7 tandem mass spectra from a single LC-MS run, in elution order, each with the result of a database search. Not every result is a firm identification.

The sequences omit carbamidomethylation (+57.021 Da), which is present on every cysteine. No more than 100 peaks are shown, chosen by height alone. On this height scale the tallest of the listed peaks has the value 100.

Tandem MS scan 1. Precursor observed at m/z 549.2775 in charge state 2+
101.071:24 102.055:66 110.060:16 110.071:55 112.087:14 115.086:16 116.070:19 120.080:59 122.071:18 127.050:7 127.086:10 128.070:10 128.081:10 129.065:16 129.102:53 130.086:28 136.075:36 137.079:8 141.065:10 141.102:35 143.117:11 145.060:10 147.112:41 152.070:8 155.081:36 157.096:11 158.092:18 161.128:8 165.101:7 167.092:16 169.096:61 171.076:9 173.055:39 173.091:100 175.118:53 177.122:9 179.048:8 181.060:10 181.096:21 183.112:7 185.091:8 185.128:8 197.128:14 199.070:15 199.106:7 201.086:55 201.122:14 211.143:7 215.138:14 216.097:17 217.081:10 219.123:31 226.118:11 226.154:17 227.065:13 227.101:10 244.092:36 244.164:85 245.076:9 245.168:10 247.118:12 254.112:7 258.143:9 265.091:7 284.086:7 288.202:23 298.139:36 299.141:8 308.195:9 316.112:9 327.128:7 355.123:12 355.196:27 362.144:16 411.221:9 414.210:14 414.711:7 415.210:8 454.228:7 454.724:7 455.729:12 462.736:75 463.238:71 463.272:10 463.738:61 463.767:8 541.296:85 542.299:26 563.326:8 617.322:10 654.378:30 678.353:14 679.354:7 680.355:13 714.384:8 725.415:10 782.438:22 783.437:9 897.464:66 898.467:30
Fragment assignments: y1 +K at 147.112, y2 +P at 244.164, y5 +PAE at 541.296, y6 +L at 654.378, y7 +A at 725.415, y8 +G at 782.438, y9 +N[Deamidated] at 897.464, b2 +AE at 201.086, b3 +N[Deamidated] at 316.112, y1-H2O at 129.102, y1-NH3 at 130.086, y2-H2O at 226.154, y3-H2O at 355.196, b4-H2O at 355.123, a2 at 173.091, N[Deamidated]GA internal at 244.092, PAE internal at 298.139, LPAE internal at 411.221, Imm-E at 102.055, y2 13C at 245.168, PAE internal 13C at 299.141, y5 13C at 542.299, y8 13C at 783.437, y9 13C at 898.467
ID: AEN[Deamidated]GALPAEPK - 0.99
PTMs: deamidation on N3 | Calculated mass: 1096.5401 Da | Precursor neutral mass: 1096.540 Da

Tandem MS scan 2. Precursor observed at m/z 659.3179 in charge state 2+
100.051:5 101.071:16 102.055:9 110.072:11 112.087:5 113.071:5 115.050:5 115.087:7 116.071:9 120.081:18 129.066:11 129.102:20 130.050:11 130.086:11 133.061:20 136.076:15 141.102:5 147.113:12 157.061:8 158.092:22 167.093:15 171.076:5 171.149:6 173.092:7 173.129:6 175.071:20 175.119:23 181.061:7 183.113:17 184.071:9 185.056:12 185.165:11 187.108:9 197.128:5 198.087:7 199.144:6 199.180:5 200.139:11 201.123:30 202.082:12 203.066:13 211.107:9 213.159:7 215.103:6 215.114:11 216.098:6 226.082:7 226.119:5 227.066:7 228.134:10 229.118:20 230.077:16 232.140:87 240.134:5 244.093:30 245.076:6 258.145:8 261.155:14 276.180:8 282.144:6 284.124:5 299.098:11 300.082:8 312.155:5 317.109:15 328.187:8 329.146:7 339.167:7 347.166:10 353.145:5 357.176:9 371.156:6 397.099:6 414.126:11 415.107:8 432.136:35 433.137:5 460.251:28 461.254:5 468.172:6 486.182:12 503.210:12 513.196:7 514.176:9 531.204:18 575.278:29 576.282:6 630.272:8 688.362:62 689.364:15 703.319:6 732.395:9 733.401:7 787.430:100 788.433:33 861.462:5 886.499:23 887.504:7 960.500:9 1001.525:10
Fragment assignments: y1 +R at 175.119, y2 +G at 232.140, y3 +D at 347.166, y4 +I at 460.251, y5 +D at 575.278, y6 +I at 688.362, y7 +V at 787.430, y8 +V at 886.499, y9 +D at 1001.525, b2 +DS at 203.066, b3 +N at 317.109, b4 +D at 432.136, b5 +V at 531.204, b6 +V at 630.272, y1-NH3 at 158.092, y2-NH3 at 215.114, b2-H2O at 185.056, b3-H2O at 299.098, b3-NH3 at 300.082, b4-H2O at 414.126, b4-NH3 at 415.107, b5-H2O at 513.196, b5-NH3 at 514.176, a2 at 175.071, a5 at 503.210, VV-CO internal at 171.149, SN-H2O internal at 184.071, VI-CO internal at 185.165, DV-CO internal at 187.108, VV internal at 199.144, ID-CO internal at 201.123, SN internal at 202.082, VI internal at 213.159, DV internal at 215.103, ID internal at 229.118, ND internal at 230.077, VID internal at 328.187, NDV internal at 329.146, Imm-R-NH3 at 112.087, b4 13C at 433.137, y4 13C at 461.254, y5 13C at 576.282, y6 13C at 689.364, y7 13C at 788.433, y8 13C at 887.504
ID: DSNDVVIDIDGR - 0.99
PTMs: none | Calculated mass: 1316.6208 Da | Taxon: Brugia malayi | Precursor neutral mass: 1316.621 Da

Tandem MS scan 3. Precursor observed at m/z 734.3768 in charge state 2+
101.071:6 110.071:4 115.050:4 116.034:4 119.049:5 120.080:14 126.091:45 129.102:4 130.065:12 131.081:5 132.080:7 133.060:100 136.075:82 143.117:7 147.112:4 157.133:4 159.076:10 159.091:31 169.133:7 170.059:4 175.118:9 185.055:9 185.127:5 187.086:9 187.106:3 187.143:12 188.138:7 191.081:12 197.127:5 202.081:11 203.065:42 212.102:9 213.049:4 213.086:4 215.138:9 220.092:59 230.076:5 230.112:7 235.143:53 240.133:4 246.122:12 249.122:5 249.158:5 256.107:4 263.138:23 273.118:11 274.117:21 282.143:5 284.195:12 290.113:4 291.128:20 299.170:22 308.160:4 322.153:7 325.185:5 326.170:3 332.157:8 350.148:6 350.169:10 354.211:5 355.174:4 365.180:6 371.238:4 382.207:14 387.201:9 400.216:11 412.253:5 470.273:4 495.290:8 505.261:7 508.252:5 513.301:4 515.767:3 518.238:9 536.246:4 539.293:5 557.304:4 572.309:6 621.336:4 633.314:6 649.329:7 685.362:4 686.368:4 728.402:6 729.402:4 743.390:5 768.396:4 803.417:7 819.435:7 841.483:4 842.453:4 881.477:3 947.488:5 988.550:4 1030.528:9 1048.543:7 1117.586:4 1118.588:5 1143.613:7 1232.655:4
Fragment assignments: y1 +R at 175.118, y3 +PV at 371.238, y7 at 728.402, y8 +L at 841.483, y9 +F at 988.550, y10 +E at 1117.586, b2 +YW at 350.148, y3-NH3 at 354.211, a2 at 322.153, Imm-Q at 101.071, Imm-F at 120.080, Imm-Y at 136.075, Imm-W at 159.091, y7 13C at 729.402, y10 13C at 1118.588
ID: YWEFLAQSAPVR picked at isotope +1 - 0.50; alternatively other - 0.50
Precursor neutral mass: 1466.739 Da (M+1 peak)

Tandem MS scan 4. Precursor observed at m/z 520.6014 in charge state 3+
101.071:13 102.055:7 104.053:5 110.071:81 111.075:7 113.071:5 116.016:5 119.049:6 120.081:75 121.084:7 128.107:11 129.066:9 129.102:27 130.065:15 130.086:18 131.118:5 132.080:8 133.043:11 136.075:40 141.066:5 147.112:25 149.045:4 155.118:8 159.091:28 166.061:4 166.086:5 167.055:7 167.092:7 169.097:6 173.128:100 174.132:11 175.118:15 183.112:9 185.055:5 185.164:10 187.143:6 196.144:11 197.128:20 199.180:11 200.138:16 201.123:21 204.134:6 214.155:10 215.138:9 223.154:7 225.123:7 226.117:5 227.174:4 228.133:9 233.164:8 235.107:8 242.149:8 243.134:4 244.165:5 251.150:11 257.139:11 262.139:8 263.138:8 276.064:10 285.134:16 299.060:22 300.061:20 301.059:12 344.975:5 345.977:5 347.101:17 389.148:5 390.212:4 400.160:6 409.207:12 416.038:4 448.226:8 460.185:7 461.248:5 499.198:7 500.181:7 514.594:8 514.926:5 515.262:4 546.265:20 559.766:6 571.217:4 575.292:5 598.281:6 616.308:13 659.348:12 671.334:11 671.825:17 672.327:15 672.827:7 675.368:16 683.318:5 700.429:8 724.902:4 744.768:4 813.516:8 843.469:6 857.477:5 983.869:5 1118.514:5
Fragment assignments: y1 +K at 147.112, y2 +D at 262.139, y3 +F at 409.207, y4 +H at 546.265, y5 +I at 659.348, y7 +AI at 843.469, y9++ +CD at 559.766, y10++ +L at 616.308, b2 +SI at 201.123, y1-H2O at 129.102, y1-NH3 at 130.086, y11-H2O++ at 671.334, y11-NH3++ at 671.825, b2-H2O at 183.112, a2 at 173.128, precursor-H2O+++ at 514.594, CDA internal at 347.101, LCD internal at 389.148, HFD internal at 400.160, LCDA internal at 460.185, IQLC internal at 515.262, Imm-Q at 101.071, Imm-H at 110.071, Imm-F at 120.081, Imm-C(cam) at 133.043, Imm-H 13C at 111.075, Imm-F 13C at 121.084, a2 13C at 174.132, precursor-H2O+++ 13C at 514.926, y11-NH3++ 13C at 672.327, y11-NH3++ 13C2 at 672.827
ID: SIQLCDAIIHFDK - 0.98
PTMs: only the fixed ones | Calculated mass: 1558.7814 Da | Precursor neutral mass: 1558.782 Da | Peptide ends: one end was not made by the enzyme

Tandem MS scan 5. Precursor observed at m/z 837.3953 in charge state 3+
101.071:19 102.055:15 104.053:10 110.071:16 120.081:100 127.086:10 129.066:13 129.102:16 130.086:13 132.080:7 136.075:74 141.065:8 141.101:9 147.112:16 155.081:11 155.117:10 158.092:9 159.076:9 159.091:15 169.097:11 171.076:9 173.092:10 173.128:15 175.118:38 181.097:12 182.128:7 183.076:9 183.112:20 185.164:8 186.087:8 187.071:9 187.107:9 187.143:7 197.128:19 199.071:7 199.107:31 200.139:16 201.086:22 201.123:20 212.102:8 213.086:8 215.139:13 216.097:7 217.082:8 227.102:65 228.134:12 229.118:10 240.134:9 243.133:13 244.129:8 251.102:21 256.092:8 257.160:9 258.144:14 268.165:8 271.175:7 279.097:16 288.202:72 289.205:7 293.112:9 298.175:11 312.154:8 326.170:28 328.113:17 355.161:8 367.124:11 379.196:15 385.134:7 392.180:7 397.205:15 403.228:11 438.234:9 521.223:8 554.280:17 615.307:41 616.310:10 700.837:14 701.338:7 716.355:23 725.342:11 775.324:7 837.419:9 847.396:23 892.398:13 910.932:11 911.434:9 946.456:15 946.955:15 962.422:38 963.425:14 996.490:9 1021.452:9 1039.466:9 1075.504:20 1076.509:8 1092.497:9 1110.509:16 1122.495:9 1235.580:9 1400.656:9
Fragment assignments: y1 +R at 175.118, y2 +I at 288.202, y3 +D at 403.228, y5 +PD at 615.307, y6 +T at 716.355, y7 +M at 847.396, y8 +D at 962.422, y9 +L at 1075.504, y12 +PEV at 1400.656, y12++ at 700.837, b2 +Q[Deamidated]V at 229.118, b3 +Y at 392.180, b4 +E at 521.223, b8 at 892.398, b9 +F at 1039.466, b10 +A at 1110.509, y1-NH3 at 158.092, y2-NH3 at 271.175, b7-H2O at 775.324, b9-H2O at 1021.452, b10-H2O at 1092.497, a1 at 102.055, a2 at 201.123, GT-H2O internal at 141.065, AP-CO internal at 141.101, GT internal at 159.076, AP internal at 169.097, TP-H2O internal at 181.097, TP internal at 199.107, PD internal at 213.086, PE internal at 227.102, GTV-H2O internal at 240.134, GTV internal at 258.144, YE internal at 293.112, PEV internal at 326.170, PDD internal at 328.113, APEV internal at 397.205, PEVLD internal at 554.280, Imm-M at 104.053, Imm-F at 120.081, Imm-Y at 136.075, y2 13C at 289.205, y5 13C at 616.310, y12++ 13C at 701.338, y8 13C at 963.425, y9 13C at 1076.509
ID: Q[Deamidated]VYENGTVFAPEVLDMTPDDIR - 0.40; alternatively QVYEN[Deamidated]GTVFAPEVLDMTPDDIR - 0.30; alternatively other - 0.30
Precursor neutral mass: 2509.164 Da

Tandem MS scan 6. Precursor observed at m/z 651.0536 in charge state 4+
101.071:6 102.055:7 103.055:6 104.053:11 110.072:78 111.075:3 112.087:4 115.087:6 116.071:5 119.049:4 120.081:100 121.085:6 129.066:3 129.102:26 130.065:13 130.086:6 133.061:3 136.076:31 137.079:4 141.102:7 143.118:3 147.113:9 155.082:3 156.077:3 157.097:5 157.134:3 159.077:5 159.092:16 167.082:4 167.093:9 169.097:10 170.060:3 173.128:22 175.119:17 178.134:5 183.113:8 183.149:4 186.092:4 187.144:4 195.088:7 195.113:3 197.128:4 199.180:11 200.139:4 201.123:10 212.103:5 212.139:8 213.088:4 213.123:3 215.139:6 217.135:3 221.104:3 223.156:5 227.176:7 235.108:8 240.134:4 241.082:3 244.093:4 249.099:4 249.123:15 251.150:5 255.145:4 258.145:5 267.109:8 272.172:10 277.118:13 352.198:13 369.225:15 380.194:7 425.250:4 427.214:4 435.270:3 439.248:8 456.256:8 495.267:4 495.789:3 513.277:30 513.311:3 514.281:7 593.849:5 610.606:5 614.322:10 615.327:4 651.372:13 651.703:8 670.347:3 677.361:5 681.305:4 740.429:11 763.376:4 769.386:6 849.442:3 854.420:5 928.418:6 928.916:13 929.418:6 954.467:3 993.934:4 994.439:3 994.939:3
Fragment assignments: y1 +R at 175.119, y2 +P at 272.172, y3 +P at 369.225, y4 +S at 456.256, y5 +G at 513.277, y6 +T at 614.322, b2 +FE at 277.118, b6 at 769.386, b15++ at 928.418, b16++ +M at 993.934, y2-NH3 at 255.145, y3-NH3 at 352.198, y5-H2O at 495.267, a2 at 249.123, TG internal at 159.077, GH-CO internal at 167.093, GH internal at 195.088, PP internal at 195.113, IL-CO internal at 199.180, HI-CO internal at 223.156, IL internal at 227.176, EH-H2O internal at 249.099, HI internal at 251.150, EH internal at 267.109, LEH internal at 380.194, Imm-E at 102.055, Imm-M at 104.053, Imm-H at 110.072, Imm-R-NH3 at 112.087, Imm-F at 120.081, Imm-H 13C at 111.075, Imm-F 13C at 121.085, y5 13C at 514.281, y6 13C at 615.327, b15++ 13C at 928.916, b15++ 13C2 at 929.418, b16++ 13C at 994.439, b16++ 13C2 at 994.939
ID: FELEHILLEGHCFDDMTGSPPR picked at isotope +1 - 0.90
PTMs: only the fixed ones | Calculated mass: 2599.1835 Da | Taxon: Brugia malayi | Precursor neutral mass: 2600.185 Da (M+1 peak)

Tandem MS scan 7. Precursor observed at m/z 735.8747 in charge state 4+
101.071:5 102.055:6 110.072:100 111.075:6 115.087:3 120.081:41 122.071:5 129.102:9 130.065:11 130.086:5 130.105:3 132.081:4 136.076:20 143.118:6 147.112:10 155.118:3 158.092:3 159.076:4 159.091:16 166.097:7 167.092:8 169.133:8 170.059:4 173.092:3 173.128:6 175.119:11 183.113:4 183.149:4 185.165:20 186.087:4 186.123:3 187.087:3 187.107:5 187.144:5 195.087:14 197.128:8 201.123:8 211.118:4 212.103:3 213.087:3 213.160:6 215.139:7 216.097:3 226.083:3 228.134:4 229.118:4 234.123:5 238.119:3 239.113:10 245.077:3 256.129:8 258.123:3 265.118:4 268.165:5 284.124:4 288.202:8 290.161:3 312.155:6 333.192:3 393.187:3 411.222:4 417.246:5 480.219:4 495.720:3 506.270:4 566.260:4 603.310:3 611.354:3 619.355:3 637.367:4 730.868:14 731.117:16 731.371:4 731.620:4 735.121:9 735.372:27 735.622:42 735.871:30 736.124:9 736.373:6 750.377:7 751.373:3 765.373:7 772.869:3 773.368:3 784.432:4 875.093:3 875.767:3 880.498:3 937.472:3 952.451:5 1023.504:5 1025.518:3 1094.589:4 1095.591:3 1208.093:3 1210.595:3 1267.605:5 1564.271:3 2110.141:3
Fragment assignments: y1 +R at 175.119, y2 +I at 288.202, y3 +E at 417.246, y5 +AD at 603.310, y6 +F at 750.377, y9 +SSV at 1023.504, y18++ at 952.451, b2 +HT at 239.113, b6 at 637.367, b7 +F at 784.432, y1-NH3 at 158.092, y4-NH3++ at 258.123, y14-NH3++ at 772.869, b4-H2O at 393.187, b5-H2O at 506.270, b6-H2O at 619.355, a2 at 211.118, precursor-NH3++++ at 730.868, precursor++++ at 735.121, GLG internal at 228.134, Imm-E at 102.055, Imm-H at 110.072, Imm-F at 120.081, Imm-W at 159.091, Imm-H 13C at 111.075, precursor-NH3++++ 13C at 731.117, precursor-NH3++++ 13C2 at 731.371, precursor-NH3++++ 13C3 at 731.620, precursor++++ 13C at 735.372, precursor++++ 13C2 at 735.622, precursor++++ 13C3 at 735.871, y14-NH3++ 13C at 773.368
ID: HTATIIFLHGLGDTGHGWSSVFADEIR picked at isotope +3 - 0.90
PTMs: none | Calculated mass: 2936.4569 Da | Taxon: Brugia malayi | Precursor neutral mass: 2939.470 Da (M+3 peak)

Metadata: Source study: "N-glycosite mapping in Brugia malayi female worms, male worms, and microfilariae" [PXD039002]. The sample originates from Brugia malayi. Experimental condition: material: microfilariae; time: microfilariae; treatment: PNGase F deglycosylation in 18O water; extract: total tryptic peptides (no enrichment). Protein digestion was performed with trypsin. The instrument was Q Exactive, and the fragmentation method was HCD.